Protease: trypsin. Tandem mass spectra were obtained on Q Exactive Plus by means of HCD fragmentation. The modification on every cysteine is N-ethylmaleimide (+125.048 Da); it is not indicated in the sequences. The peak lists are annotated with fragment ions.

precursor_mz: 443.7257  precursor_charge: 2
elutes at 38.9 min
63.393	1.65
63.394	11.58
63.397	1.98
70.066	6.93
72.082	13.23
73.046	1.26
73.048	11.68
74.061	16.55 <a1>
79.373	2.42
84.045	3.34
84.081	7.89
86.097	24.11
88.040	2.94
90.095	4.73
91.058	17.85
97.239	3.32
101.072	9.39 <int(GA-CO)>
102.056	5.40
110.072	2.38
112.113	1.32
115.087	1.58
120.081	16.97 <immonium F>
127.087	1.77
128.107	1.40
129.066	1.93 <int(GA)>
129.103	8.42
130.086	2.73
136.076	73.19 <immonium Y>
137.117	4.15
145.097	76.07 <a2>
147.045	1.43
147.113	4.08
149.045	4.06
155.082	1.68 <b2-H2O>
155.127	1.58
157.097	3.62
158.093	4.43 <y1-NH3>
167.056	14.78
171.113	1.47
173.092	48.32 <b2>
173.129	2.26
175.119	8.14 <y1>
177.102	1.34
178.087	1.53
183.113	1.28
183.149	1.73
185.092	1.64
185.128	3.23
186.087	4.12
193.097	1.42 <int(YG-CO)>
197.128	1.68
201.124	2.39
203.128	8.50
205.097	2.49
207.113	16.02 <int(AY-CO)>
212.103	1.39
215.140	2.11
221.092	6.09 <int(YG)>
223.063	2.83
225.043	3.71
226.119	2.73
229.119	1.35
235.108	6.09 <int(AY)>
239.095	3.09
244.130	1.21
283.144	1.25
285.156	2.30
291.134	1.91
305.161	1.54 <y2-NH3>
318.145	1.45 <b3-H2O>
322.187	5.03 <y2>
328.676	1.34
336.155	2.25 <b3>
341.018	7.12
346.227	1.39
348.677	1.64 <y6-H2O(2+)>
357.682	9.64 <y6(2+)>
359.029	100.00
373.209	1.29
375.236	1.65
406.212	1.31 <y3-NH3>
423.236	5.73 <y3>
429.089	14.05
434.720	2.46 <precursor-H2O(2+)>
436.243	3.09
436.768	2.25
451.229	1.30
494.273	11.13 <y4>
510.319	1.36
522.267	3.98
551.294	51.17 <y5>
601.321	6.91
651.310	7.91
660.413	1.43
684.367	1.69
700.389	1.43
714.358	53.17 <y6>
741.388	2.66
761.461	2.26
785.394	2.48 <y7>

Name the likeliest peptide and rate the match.
- TAYGATFR (prob. 0.99)

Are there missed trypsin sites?
The peptide contains none.